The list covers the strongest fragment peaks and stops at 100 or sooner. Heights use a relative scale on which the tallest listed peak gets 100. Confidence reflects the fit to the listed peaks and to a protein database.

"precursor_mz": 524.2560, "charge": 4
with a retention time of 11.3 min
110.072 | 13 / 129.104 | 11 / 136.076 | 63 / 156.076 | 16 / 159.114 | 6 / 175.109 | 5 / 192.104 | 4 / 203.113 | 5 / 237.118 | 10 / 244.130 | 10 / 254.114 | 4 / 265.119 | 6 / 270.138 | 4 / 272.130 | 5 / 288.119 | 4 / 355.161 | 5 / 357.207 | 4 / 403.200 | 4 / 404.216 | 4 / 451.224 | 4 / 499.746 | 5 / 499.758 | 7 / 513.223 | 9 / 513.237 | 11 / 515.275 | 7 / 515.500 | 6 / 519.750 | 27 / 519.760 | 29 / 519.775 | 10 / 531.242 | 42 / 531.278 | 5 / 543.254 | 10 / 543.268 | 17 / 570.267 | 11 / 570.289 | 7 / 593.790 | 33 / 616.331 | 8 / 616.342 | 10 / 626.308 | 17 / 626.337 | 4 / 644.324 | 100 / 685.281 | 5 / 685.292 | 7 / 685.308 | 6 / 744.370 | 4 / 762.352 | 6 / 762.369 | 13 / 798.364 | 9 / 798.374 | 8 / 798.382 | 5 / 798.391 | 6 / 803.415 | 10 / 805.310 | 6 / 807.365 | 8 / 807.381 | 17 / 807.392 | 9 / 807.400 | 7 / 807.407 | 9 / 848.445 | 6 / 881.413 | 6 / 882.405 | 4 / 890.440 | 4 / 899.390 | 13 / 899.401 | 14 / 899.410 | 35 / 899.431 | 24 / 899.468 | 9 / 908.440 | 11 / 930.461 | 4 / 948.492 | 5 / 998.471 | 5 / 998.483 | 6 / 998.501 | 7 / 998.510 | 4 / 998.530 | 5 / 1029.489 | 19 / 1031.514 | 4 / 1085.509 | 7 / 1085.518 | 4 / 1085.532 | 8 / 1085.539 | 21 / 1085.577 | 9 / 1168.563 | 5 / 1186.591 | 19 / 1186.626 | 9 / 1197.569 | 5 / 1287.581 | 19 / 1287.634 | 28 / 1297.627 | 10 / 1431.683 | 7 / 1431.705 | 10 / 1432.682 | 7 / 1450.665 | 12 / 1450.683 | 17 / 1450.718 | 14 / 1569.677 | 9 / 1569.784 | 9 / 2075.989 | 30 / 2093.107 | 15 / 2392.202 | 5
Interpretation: KDTGEIYTTSVTLDREEH
Estimated probability: 99%
Molecular formula: C88H140N24O35; Calculated monoisotopic mass: 2092.9913 Da; Explained intensity: 47%; Cleavages seen: 12 of 17; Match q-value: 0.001; Source protein: Desmoglein-2 (DSG2, Q14126); Protein positions: 215-232; Order not shown by the fragments: K1-D2, T3-E5, R15-E17
Ion assignments:
- immonium H, 110.072
- immonium Y, 136.076
- y1, 156.076
- b2, 244.130
- int YT, 265.119
- int TGE, 288.119
- y8^2, 499.746
- b5-18, 513.237
- prec-18^4, 519.750
- b5, 531.242
- y9^2, 543.268
- y4, 570.267
- y10^2, 593.790
- a6, 616.331
- b6-18, 626.308
- b6, 644.324
- y5, 685.292
- y6, 798.374
- b7, 807.392
- y7-18, 881.413
- y7-17, 882.405
- b8-18, 890.440
- y7, 899.431
- b8, 908.440
- y8, 998.483
- y9, 1085.518
- y10-18, 1168.563
- y10, 1186.591
- y11, 1287.634
- y12-18, 1432.682
- y12, 1450.683

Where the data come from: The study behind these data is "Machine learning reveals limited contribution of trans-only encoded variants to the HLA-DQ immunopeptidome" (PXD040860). Sample origin: Homo sapiens. Sample details: run type: fraction series; strain: IHW09060; material: HLA-homozygous B lymphoblastoid cells; medium: RPMI with 15% fetal bovine serum and sodium pyruvate; extract: HLA-DQ-bound peptides (SPVL3 antibody affinity eluate); fraction: RP-HPLC fraction 18. The peptides under study were measured in the absence of a protease digestion step. Recorded on TripleTOF 5600.